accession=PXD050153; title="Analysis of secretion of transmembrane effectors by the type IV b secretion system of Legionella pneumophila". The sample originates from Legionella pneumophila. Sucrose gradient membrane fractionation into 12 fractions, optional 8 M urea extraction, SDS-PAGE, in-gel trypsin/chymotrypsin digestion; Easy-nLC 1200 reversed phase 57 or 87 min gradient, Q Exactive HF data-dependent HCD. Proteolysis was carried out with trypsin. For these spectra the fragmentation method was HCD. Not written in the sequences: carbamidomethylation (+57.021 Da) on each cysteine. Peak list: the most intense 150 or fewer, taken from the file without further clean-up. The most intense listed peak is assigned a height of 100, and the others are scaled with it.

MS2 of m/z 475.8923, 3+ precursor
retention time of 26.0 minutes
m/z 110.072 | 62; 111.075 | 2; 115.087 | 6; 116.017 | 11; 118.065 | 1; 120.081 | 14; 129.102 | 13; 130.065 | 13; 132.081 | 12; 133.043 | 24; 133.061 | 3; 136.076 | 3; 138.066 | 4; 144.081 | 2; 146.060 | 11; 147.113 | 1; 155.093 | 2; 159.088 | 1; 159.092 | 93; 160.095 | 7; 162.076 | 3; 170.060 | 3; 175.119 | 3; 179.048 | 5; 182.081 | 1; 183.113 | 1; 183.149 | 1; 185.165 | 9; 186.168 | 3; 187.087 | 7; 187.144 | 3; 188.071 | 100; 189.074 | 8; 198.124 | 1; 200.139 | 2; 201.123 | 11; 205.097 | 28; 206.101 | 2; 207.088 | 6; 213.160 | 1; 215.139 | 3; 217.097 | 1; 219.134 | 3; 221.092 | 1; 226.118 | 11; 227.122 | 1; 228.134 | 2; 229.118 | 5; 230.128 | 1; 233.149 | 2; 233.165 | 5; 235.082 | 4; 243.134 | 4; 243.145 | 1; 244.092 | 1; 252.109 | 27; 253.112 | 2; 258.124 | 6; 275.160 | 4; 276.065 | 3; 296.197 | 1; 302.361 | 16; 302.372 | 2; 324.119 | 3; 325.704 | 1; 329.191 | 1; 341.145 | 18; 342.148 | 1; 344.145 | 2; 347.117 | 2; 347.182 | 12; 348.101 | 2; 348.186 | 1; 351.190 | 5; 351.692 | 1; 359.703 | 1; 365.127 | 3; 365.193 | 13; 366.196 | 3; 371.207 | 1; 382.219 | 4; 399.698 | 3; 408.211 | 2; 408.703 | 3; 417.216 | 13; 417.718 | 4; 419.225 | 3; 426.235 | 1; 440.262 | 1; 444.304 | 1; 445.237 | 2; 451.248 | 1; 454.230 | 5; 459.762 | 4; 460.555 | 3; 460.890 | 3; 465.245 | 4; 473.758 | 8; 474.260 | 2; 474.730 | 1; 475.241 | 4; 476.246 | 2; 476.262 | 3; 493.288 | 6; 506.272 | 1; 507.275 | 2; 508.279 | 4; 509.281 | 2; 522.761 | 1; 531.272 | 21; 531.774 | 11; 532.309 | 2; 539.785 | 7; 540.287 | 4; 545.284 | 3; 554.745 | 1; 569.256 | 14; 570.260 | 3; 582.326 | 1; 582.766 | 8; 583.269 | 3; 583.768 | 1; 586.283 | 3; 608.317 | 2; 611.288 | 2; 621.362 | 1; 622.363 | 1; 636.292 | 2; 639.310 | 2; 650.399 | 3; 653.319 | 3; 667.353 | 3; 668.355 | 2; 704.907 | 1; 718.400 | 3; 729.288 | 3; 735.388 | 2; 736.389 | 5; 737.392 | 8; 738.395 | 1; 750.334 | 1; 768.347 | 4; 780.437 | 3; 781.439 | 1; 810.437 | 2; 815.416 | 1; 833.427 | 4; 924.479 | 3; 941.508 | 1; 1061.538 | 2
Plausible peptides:
- HNLKPQDLDCW [near certain, 99%]
PTMs: only the fixed ones; Molecular formula: C62H92N18O19S; Theoretical neutral mass: 1424.6507 Da; Explained intensity: 48%; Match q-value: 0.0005; Specificity: one end was not made by the enzyme
Fragment assignments:
m/z 110.072: immonium H
m/z 111.075: immonium H isotope
m/z 133.043: immonium C(cam)
m/z 159.092: immonium W
m/z 160.095: immonium W isotope
m/z 187.087: y1-H2O
m/z 205.097: y1
m/z 206.101: y1 isotope
m/z 235.082: b2-NH3
m/z 252.109: b2
m/z 253.112: b2 isotope
m/z 341.145: internal PQD
m/z 342.148: internal PQD isotope
m/z 344.145: internal DLD
m/z 347.117: y2-H2O
m/z 347.182: b3-H2O
m/z 348.186: b3-H2O isotope
m/z 351.190: b6-NH3++
m/z 351.692: b6-NH3++ isotope
m/z 359.703: b6++
m/z 365.127: y2
m/z 365.193: b3
m/z 366.196: b3 isotope
m/z 408.211: b7-H2O++
m/z 408.703: b7-NH3++
m/z 417.216: b7++
m/z 417.718: b7++ isotope
m/z 454.230: internal PQDL
m/z 465.245: b8-NH3++
m/z 473.758: b8++
m/z 474.260: b8++ isotope
m/z 493.288: b4
m/z 522.761: b9-NH3++
m/z 531.272: b9++
m/z 531.774: b9++ isotope
m/z 569.256: internal PQDLD
m/z 570.260: internal PQDLD isotope
m/z 611.288: b10++
m/z 636.292: y10-NH3++
m/z 718.400: b6
m/z 729.288: internal PQDLDC
m/z 815.416: b7-H2O
m/z 833.427: b7
m/z 1061.538: b9